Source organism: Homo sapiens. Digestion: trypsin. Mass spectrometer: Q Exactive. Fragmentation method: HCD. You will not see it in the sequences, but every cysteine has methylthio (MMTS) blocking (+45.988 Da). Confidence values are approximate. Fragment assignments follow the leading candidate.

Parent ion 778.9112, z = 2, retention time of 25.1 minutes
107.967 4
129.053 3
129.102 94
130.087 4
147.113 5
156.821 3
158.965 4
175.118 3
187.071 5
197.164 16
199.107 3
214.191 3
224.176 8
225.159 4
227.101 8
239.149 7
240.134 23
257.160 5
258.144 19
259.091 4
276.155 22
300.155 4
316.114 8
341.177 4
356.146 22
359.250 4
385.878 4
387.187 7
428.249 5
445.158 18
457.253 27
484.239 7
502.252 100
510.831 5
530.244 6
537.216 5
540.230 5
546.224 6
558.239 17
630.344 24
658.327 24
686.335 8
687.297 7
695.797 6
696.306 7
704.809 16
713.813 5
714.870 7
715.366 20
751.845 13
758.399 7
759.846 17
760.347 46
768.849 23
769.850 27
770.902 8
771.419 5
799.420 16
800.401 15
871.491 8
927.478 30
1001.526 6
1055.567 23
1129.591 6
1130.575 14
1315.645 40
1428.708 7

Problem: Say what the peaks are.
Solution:
129.102	y1-H2O
130.087	y1-NH3
147.113	y1
187.071	int GE
199.107	int PE-CO
214.191	a2
224.176	b2-H2O
225.159	b2-NH3
227.101	int PE
257.160	int QK
258.144	y2-H2O
259.091	int EE
276.155	y2
300.155	int IGE
316.114	int GEE
356.146	int PEE
387.187	y3-H2O
428.249	b4
445.158	int GEEE
484.239	y4-H2O
502.252	y4
630.344	y5
658.327	y11 2+
686.335	b6
714.870	y12 2+
758.399	y6
799.420	b7
871.491	y7
927.478	b8
1055.567	b9
1129.591	y9
1315.645	y11
1428.708	y12

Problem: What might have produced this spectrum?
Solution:
1. KIGEEEIQKPEEK | 0.99

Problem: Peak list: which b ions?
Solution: b4, b6, b7, b8 and b9.

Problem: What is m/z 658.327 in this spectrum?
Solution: The signal at m/z 658.327 corresponds to y11 2+, namely the last 11 residues (GEEEIQKPEEK), charge 2+.

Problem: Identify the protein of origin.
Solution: Splicing factor 3A subunit 1 (SF3A1, Q15459), residues 487 to 499.